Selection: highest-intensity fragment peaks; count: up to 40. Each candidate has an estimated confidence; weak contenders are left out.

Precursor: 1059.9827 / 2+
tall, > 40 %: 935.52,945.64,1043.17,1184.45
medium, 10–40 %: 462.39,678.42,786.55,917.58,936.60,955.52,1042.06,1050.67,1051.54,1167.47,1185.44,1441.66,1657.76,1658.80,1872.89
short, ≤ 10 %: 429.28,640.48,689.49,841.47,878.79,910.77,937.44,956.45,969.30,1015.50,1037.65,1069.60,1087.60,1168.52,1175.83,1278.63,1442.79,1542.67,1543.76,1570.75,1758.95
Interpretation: NDRYEYNNN[+0.9840]GTVTDTLTK, probability 99%
Formula: C88H135N25O36
Mass error: +0.3 ppm
Backbone bonds with an ion: 10 of 17
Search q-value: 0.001
Residues the ladder does not order: N1-D2, R3-Y4, E5-Y6, T11-T13, L16-K18
Peak annotations:
- 462.39: y4
- 678.42: y6 or b5
- 841.47: b6
- 878.79: y8
- 917.58: y9-H2O
- 935.52: y9
- 936.60: y9 iso1
- 945.64: y16^2
- 955.52: b7
- 956.45: b7 iso1
- 1050.67: y10
- 1069.60: b8
- 1167.47: b9-NH3
- 1168.52: b9-NH3 iso1
- 1184.45: b9
- 1185.44: b9 iso1
- 1278.63: y12
- 1441.66: y13 or b12
- 1542.67: b13
- 1543.76: b13 iso1
- 1570.75: y14
- 1657.76: b14
- 1658.80: b14 iso1
- 1758.95: b15
- 1872.89: y16-NH3

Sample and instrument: Species in the dataset: Bathymodiolus thermophilus and Bathymodiolus azoricus. Sample conditions: material: gill tissue. Proteolysis was carried out with trypsin. Fragment tolerance: 0.5 m/z.